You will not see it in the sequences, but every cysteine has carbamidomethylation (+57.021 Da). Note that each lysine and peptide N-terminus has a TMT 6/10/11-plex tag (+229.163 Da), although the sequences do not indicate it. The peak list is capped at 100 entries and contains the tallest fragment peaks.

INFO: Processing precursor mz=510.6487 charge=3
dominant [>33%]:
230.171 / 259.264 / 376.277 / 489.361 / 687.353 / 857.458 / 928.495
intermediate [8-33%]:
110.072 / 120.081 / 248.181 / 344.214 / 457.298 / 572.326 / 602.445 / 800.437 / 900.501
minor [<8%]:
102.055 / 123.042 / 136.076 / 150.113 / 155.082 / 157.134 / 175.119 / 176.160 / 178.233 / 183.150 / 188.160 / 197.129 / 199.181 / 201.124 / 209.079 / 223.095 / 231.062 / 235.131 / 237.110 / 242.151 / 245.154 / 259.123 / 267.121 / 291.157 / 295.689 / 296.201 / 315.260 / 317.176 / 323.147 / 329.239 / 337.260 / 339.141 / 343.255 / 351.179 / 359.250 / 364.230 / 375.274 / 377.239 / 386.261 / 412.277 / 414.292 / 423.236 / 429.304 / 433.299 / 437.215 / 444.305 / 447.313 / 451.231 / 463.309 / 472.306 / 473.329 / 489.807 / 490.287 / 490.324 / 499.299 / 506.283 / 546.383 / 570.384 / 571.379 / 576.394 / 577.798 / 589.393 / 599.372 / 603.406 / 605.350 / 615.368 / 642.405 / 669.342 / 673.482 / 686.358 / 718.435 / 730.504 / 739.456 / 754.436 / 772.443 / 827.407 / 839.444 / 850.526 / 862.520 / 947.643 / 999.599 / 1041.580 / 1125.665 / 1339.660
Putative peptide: NIDDLGALLK
Conf.: confident, 99%
Mods: only the fixed ones
Formula: C63[13C]8H122N14[15N]2O20
Precursor error: +0.8 ppm
Intensity explained: 66%
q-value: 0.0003
From protein: Putative aspartate aminotransferase YhdR (yhdR, O07587)
Position in protein: 189-198
Observed mass: 1528.924 Da
Residues the ladder does not order: none
Ion assignments: 230.171 = tag ion, 231.062 = DD internal, 242.151 = LGA internal, 344.214 = b1, 359.250 = y1-NH3, 376.277 = y1, 429.304 = a2, 457.298 = b2, 489.361 = y2, 572.326 = b3, 602.445 = y3, 669.342 = b4-H2O, 673.482 = y4, 687.353 = b4, 730.504 = y5, 772.443 = a5, 800.437 = b5, 839.444 = b6-H2O, 857.458 = b6, 900.501 = a7, 928.495 = b7, 1041.580 = b8

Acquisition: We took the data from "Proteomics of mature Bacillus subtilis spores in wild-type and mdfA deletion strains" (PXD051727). Material from Bacillus subtilis PY79 was analysed. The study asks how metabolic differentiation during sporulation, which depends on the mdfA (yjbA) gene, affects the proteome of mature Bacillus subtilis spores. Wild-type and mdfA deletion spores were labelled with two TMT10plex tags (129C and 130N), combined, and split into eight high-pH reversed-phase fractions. Sample details: strain: PY79; material: mature spores; extract: high pH reversed-phase peptide fraction; fraction: 5. The enzyme used for digestion was trypsin. The spectra were recorded on Orbitrap Fusion.